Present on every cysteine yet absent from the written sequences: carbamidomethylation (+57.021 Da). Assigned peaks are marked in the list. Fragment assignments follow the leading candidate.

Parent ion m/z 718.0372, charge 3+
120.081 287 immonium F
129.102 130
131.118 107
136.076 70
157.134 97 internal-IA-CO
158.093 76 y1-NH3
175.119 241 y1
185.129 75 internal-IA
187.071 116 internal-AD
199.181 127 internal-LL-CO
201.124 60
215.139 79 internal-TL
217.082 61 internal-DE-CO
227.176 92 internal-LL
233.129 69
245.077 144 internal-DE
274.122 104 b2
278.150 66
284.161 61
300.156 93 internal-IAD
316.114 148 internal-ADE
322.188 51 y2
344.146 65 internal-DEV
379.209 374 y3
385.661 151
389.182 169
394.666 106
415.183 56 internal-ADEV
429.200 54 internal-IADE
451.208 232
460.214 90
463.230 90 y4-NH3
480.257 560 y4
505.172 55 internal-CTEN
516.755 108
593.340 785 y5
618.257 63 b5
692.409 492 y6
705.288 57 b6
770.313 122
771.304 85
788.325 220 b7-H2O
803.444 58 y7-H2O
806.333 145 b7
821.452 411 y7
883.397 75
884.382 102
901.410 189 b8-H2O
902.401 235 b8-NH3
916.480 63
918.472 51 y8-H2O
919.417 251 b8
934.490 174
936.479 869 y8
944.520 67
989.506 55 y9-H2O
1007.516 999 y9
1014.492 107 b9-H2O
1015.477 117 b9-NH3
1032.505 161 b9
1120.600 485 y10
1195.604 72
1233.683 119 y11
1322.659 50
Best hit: LCTENSTLLIADEVITGFR
Confidence: very strong, 99%
Formula: C93H154N24O32S; Calculated monoisotopic mass: 2151.0882 Da; Precursor mass error: +0.7 ppm; Share of listed intensity explained: 80%; Backbone bonds with an ion: 15 of 18; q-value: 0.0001; Protein: Glutamate-1-semialdehyde 2,1-aminomutase (hemL, A0A857DP79); Residues: 225-243

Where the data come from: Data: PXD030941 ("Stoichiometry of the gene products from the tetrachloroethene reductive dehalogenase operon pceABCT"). organism=Dehalobacter restrictus. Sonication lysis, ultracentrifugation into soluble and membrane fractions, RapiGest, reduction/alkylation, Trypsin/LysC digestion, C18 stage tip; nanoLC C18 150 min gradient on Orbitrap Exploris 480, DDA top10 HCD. The protease used was trypsin. Acquired on Orbitrap Exploris 480 with HCD.